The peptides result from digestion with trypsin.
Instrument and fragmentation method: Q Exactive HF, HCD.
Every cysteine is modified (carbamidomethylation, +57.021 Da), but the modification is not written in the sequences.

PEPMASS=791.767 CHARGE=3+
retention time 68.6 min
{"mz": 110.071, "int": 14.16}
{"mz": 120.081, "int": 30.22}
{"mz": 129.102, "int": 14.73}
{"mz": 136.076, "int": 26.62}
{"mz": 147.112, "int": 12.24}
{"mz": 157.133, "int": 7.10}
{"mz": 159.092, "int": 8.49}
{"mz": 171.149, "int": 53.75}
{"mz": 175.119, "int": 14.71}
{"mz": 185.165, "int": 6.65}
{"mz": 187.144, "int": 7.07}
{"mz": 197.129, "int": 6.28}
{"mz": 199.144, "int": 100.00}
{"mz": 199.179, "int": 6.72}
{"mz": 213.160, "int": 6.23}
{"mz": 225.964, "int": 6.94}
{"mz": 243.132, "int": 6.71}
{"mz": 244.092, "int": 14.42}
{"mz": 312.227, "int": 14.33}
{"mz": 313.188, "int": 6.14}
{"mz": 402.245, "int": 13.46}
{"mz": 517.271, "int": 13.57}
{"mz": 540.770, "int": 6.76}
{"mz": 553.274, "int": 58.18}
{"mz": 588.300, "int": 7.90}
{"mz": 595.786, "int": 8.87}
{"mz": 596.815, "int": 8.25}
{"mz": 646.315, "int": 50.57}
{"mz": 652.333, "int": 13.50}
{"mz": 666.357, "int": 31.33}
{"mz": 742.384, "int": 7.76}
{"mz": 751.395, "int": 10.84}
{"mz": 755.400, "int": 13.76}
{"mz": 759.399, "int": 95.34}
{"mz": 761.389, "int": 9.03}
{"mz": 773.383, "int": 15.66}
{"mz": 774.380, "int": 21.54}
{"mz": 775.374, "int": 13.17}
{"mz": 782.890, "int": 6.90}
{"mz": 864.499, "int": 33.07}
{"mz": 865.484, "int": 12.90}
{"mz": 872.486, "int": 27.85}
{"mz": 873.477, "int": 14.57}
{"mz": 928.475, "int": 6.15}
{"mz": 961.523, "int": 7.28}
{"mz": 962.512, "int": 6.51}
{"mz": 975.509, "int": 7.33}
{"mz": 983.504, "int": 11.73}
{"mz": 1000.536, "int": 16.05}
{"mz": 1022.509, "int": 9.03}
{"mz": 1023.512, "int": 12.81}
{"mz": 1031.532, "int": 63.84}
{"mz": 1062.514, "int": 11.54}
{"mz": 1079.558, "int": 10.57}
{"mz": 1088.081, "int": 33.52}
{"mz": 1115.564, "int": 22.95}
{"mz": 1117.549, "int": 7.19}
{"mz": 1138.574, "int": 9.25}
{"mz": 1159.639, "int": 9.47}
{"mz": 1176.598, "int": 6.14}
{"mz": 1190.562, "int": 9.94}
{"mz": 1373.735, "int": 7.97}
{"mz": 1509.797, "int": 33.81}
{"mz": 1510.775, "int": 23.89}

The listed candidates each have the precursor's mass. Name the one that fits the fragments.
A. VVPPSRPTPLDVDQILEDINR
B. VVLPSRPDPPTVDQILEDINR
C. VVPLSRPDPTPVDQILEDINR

Best fit: B

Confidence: 99%
Identified fragments:
- a2, 171.15
- y1, 175.12
- internal VL-CO, 185.17
- b2, 199.14
- internal VL, 213.16
- internal LE, 243.13
- internal DQ, 244.09
- b3, 312.23
- y3, 402.25
- y4, 517.27
- internal PSRPD, 553.27
- y5, 646.32
- y6-NH3, 742.38
- b14++, 751.40
- y13++, 755.40
- y6, 759.40
- b8, 864.50
- y7, 872.49
- y8-NH3, 983.50
- y8, 1000.54
- y18-H2O++, 1022.51
- y18++, 1031.53
- y19-NH3++, 1079.56
- y19++, 1088.08
- y9, 1115.56
- b11, 1159.64
- b13, 1373.74
- y13, 1509.80